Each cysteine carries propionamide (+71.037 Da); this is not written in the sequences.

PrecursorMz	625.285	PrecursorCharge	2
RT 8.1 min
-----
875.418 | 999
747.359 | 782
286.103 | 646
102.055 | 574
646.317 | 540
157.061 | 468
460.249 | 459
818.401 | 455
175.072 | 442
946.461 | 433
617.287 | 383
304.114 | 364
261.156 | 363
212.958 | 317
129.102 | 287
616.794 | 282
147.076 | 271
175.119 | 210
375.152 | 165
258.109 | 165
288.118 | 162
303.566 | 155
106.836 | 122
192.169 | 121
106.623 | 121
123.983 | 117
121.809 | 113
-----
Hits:
* SSEAGATGEAQNK 99%
Modified residues: none
Chemical formula: C48H80N16O23
Calculated mass: 1248.5582 Da
Bonds covered: 8 of 12
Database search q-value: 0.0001
Taxon: Bos taurus
Precursor neutral mass: 1248.555 Da
Peak labels:
| m/z | ion |
|---|---|
| 102.055 | imm E |
| 129.102 | y1-H2O |
| 147.076 | a2 |
| 157.061 | b2-H2O |
| 175.072 | b2 |
| 258.109 | int(EAG) |
| 261.156 | y2 |
| 286.103 | b3-H2O |
| 288.118 | int(SEA) |
| 304.114 | b3 |
| 375.152 | b4 |
| 460.249 | y4 |
| 646.317 | y6 |
| 747.359 | y7 |
| 818.401 | y8 |
| 875.418 | y9 |
| 946.461 | y10 |

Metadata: Species of origin: Bos taurus. Sample details: strain: German Holstein; material: kidney cortex and medulla; medium: total mixed ration, 15% crude protein. The enzyme used for digestion was trypsin. The peptides were measured on Q Exactive HF.